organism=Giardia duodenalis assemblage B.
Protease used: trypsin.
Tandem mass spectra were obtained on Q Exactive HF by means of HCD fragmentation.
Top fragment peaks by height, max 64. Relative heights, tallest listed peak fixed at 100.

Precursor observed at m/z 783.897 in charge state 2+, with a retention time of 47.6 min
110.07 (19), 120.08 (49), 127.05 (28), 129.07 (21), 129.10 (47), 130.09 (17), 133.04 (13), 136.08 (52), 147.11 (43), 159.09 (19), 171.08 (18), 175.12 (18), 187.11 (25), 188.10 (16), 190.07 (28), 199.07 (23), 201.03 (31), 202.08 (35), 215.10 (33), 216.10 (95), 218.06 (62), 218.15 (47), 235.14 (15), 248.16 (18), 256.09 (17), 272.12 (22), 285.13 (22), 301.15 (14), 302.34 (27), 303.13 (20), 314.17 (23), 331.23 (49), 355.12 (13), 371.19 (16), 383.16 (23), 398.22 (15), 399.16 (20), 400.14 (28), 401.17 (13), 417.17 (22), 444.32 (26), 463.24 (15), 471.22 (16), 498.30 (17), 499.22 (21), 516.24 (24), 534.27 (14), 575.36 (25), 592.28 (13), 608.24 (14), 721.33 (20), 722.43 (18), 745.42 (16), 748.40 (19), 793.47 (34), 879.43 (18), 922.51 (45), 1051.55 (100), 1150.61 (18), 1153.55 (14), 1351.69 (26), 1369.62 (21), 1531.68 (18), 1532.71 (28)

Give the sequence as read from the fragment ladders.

Precursor record: m/z 783.897 | charge 2+ | neutral mass 1565.779 Da.

y ladder, read from the C-terminal end, beginning with water plus a proton (19.018):
y1 147.11: +128.09 = K
y2 218.15: +71.04 = A
y3 331.23: +113.08 = L/I
y4 444.32: +113.09 = L/I
y5 575.36: +131.04 = M
y6 722.43: +147.07 = F
y7 793.47: +71.04 = A
y8 922.51: +129.04 = E
y9 1051.55: +129.04 = E
y10 1150.61: +99.06 = V
y12 1351.69: +201.08 = maybe N + S; order not shown
Remaining mass between the last y ion and MH+: 215.10 = maybe N + T, or Q + S; order not shown

b series, read from the N-terminus, starting from a proton (1.007):
b2 216.10: +215.09 = maybe N + T, or Q + S; order not shown
b3 303.13: +87.03 = S
b4 417.17: +114.04 = N
b5 516.24: +99.07 = V

So far the sequence reads <gap 215.09>SNVEEAFMLLAK, with masses in place of the unread parts. Leu and Ile weigh the same, so both are written L.

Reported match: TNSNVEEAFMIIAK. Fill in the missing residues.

215.09 Da is TN, whose residues add up to 215.091.
Whole peptide: calculated 1565.776 Da, measured 1565.779.

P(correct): 99%
Ions assigned: y1 +K (147.11), y2 +A (218.15), y3 +I (331.23), y4 +I (444.32), y5 +M (575.36), y6 +F (722.43), y7 +A (793.47), y8 +E (922.51), y9 +E (1051.55), y10 +V (1150.61), y12 +SN (1351.69), b2 +TN (216.10), b3 +S (303.13), b4 +N (417.17), b5 +V (516.24), y1-H2O (129.10), y1-NH3 (130.09), b2-NH3 (199.07), b4-H2O (399.16), b4-NH3 (400.14), b5-NH3 (499.22), a2 (188.10), int. NS (202.08), int. SNV (301.15), int. AFMI (463.24), imm F (120.08)